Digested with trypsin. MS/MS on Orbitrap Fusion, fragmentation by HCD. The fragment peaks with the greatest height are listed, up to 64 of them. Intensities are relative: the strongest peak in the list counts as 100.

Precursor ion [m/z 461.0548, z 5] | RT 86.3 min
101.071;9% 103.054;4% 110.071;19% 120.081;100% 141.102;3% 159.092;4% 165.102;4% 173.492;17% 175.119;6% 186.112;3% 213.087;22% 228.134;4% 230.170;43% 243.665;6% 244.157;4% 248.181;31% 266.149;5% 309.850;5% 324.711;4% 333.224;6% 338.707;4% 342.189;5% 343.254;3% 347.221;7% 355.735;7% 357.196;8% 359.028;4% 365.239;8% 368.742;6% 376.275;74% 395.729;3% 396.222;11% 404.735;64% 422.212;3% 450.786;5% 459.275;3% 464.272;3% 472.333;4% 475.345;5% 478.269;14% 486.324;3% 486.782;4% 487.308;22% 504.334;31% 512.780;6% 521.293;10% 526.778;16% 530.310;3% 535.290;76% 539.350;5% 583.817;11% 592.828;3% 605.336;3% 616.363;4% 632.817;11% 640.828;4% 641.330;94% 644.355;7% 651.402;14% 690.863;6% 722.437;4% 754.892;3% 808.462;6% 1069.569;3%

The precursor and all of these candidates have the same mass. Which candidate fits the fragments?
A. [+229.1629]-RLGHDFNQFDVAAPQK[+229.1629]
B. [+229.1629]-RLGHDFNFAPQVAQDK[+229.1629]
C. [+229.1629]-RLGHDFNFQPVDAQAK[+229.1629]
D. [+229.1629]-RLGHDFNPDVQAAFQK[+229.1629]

Option D, [+229.1629]-RLGHDFNPDVQAAFQK[+229.1629]. Ion matches (b and y): 9 for A, 10 for B, 8 for C and 15 for D.

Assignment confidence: confident, 99%
Matched peaks: immonium Q = 101.071, immonium H = 110.071, immonium F = 120.081, int. PD = 213.087, int. VQ = 228.134, cleaved tag = 230.170, y2-NH3^2 = 244.157, b4-NH3^2 = 338.707, b4^2 = 347.221, b7^3 = 357.196, y1 = 376.275, b5-H2O^2 = 395.729, b5-NH3^2 = 396.222, b5^2 = 404.735, b6^2 = 478.269, y2-H2O = 486.324, y2-NH3 = 487.308, y2 = 504.334, b7-NH3^2 = 526.778, b7^2 = 535.290, b3-NH3 = 539.350, b8^2 = 583.817, b9-NH3^2 = 632.817, b9^2 = 641.330, y3 = 651.402, b10^2 = 690.863, y4 = 722.437, b11^2 = 754.892, b5 = 808.462, b7 = 1069.569